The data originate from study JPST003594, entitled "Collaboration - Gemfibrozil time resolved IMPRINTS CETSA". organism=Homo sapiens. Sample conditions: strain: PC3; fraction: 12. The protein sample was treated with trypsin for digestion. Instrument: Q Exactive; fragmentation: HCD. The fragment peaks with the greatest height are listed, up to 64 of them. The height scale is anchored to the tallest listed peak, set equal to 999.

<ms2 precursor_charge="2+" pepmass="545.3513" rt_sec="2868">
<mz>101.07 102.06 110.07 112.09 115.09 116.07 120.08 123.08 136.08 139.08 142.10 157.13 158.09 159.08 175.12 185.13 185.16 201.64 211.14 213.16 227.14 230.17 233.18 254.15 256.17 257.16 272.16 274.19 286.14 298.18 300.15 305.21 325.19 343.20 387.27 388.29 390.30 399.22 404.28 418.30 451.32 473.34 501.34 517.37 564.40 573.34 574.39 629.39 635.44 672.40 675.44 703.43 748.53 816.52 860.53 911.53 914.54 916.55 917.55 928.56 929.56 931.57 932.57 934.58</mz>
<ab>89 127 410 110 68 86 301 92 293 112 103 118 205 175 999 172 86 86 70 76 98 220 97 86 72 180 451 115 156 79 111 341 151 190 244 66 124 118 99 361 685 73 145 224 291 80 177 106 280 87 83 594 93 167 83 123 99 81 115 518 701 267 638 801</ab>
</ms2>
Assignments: y1 +R = 175.12, y2 +V = 274.19, y3 +I = 387.27, y5 +GE = 573.34, y6 +V = 672.40, b1 +[+304.2071]-L = 418.30, b2 +V = 517.37, b3 +G = 574.39, b4 +E = 703.43, b5 +I = 816.52, y1-NH3 = 158.09, y2-NH3 = 257.16, a1 = 390.30, a4 = 675.44, int. VGE = 286.14, int. GEI = 300.15, int. VGEI = 399.22, E immonium = 102.06, R-NH3 immonium = 112.09, cleaved tag = 305.21
Best match: [+304.2071]-LVGEIVR (very low, 35%) / [+304.2071]-IVGEIVR (very low, 30%) / [+304.2071]-IVGELVR (very low, 30%)